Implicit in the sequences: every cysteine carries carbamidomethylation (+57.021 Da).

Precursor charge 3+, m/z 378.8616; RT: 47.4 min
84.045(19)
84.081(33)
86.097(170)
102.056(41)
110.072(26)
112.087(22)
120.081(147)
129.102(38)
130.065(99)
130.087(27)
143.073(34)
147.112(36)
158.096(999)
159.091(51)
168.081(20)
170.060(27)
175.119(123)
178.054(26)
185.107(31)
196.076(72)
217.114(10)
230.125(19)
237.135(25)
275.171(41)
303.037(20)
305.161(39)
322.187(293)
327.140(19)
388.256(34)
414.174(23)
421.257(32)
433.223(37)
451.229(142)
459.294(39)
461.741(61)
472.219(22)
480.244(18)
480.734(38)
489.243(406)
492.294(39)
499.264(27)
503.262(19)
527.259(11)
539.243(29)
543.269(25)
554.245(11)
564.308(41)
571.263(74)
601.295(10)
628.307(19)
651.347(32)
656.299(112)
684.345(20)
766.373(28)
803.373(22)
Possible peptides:
  [+26.0157]-WRDSLEFR (prob. 85%)
Mods: an acetaldehyde adduct on the N-terminus
Precursor error: +1.0 ppm
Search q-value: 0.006
Protein: Alpha-1-antichymotrypsin (SERPINA3, P01011)
Residues: 299-306
Organism: Homo sapiens
Measured neutral mass: 1133.563 Da
Annotated peaks:
84.045(19) E-H2O immonium
84.081(33) none
86.097(170) L/I immonium
102.056(41) E immonium
110.072(26) none
112.087(22) R-NH3 immonium
120.081(147) F immonium
129.102(38) none
130.065(99) none
130.087(27) none
143.073(34) none
147.112(36) none
158.096(999) none
159.091(51) W immonium
168.081(20) none
170.060(27) none
175.119(123) y1
178.054(26) none
185.107(31) b2^2
196.076(72) none
217.114(10) y3-H2O^2
230.125(19) none
237.135(25) none
275.171(41) none
303.037(20) none
305.161(39) y2-NH3
322.187(293) y2
327.140(19) none
388.256(34) none
414.174(23) none
421.257(32) none
433.223(37) y3-H2O
451.229(142) y3
459.294(39) none
461.741(61) y7^2
472.219(22) b7-NH3^2
480.244(18) none
480.734(38) b7^2
489.243(406) none
492.294(39) none
499.264(27) none
503.262(19) none
527.259(11) none
539.243(29) none
543.269(25) a4
554.245(11) none
564.308(41) y4
571.263(74) b4
601.295(10) none
628.307(19) none
651.347(32) y5
656.299(112) none
684.345(20) b5
766.373(28) y6
803.373(22) none

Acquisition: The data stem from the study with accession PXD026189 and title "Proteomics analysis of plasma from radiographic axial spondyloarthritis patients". organism=Homo sapiens. Experimental condition: material: depleted plasma; treatment: adalimumab; clinical group: axial spondyloarthritis, non-responder. The peptides come from proteins digested with trypsin. Instrument | Q Exactive HF.